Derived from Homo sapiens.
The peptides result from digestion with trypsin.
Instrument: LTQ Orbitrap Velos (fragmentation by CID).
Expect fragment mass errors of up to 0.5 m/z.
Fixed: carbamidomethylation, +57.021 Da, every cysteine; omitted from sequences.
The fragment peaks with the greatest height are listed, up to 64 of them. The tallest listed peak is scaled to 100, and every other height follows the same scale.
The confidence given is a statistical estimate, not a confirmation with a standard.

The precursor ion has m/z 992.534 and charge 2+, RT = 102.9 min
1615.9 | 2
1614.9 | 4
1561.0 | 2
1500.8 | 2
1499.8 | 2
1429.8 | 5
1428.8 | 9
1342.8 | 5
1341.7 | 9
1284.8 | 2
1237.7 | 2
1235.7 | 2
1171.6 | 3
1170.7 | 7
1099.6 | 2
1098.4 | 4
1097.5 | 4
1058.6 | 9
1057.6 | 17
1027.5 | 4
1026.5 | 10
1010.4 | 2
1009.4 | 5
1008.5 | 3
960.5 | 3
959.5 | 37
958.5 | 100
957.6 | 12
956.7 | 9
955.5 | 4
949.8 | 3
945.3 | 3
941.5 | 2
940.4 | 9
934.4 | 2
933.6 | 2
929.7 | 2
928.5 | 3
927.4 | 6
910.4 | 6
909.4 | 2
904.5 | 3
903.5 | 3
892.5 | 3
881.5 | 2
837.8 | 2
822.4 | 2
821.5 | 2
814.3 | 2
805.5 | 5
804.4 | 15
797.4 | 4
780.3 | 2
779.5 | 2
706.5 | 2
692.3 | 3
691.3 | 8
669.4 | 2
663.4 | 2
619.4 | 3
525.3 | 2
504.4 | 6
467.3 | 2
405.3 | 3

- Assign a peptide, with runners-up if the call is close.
  AGLQDASGNLVPLEDVHIK[Label:13C(6)15N(2)] (secure)

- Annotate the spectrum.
  958.5 y8; 959.5 y8 iso1; 1057.6 y9; 1026.5 b11; 1428.8 y13; 1341.7 y12; 1058.6 y9 iso1; 1170.7 y10; 927.4 b10; 504.4 y4; 910.4 b10-NH3; 1429.8 y13 iso1; 1009.4 b11-NH3; 1342.8 y12 iso1; 1027.5 b11 iso1; 1614.9 y15; 797.4 b9-NH3; 619.4 y5; 1008.5 b11-H2O; 1171.6 y10 iso1; 405.3 y3; 1284.8 y11; 1499.8 y14; 909.4 b10-H2O; 467.3 b5-H2O; 1010.4 b11-NH3 iso1; 1615.9 y15 iso1; 1500.8 y14 iso1

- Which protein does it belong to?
  Protein mono-ADP-ribosyltransferase PARP4 (PARP4, Q9UKK3), residues 611 to 629.

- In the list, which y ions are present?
  y3, y4, y5, y8, y9, y10, y11, y12, y13, y14 and y15.